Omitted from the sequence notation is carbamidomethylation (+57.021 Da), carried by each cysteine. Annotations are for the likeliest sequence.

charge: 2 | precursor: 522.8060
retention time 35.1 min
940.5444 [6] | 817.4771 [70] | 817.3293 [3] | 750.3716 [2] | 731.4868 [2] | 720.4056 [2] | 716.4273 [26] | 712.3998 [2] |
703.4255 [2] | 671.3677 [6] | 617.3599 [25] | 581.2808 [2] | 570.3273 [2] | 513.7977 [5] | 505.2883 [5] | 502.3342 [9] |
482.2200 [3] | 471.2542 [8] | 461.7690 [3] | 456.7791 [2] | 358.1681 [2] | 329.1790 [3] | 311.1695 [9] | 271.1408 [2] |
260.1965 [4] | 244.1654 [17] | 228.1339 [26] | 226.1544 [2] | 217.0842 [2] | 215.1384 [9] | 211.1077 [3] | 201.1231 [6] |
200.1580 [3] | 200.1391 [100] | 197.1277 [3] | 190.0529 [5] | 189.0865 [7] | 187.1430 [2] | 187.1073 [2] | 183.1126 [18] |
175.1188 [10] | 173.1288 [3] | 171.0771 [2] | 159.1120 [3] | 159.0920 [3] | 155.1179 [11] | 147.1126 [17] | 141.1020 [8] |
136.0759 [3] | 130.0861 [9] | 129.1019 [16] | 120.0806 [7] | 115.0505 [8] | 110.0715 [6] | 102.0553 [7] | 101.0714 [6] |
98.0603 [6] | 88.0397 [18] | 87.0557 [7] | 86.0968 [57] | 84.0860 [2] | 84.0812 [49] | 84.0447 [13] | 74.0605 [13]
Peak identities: imm(T) = 74.0605, imm(K-NH3) = 84.0812, imm(L/I) = 86.0968, a1+ = 87.0557, imm(D) = 88.0397, y1-H2O+ = 129.1019, y1-NH3+ = 130.0861, y1+ = 147.1126, internal-TV-CO = 173.1288, internal-TV-H2O = 183.1126, internal-LT-CO = 187.1430, internal-LT-H2O = 197.1277, a2+ = 200.1391, internal-TV = 201.1231, b2-NH3+ = 211.1077, internal-LT = 215.1384, b2+ = 228.1339, y2+ = 260.1965, b3-H2O+ = 311.1695, b3+ = 329.1790, y7-H2O++ = 456.7791, internal-DK[GG]L = 471.2542, y3+ = 502.3342, p-H2O++ = 513.7977, internal-VDK[GG]L = 570.3273, y4+ = 617.3599, y5+ = 716.4273, y6+ = 817.4771
Sequence: NLTVDK[GG]LK (confident)
Mods: a diglycine remnant of ubiquitin on K6
Error: -0.1 ppm
Intensity explained: 75%
From protein: Activating signal cointegrator 1 complex subunit 3 (Ascc3, E9PZJ8)
Position in protein: 1146-1153
Protein's organism: Mus musculus
Measured neutral mass: 1043.597 Da
Residues the ladder does not order: N1-L2

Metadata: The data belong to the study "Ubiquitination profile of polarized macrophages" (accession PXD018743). The sample is from Mus musculus. The sample: material: macrophages; treatment: vehicle (PBS); extract: K-ε-GG ubiquitin remnant peptide enrichment. The proteins underwent trypsin digestion. Peptides were fragmented with HCD and the spectra were recorded on Q Exactive.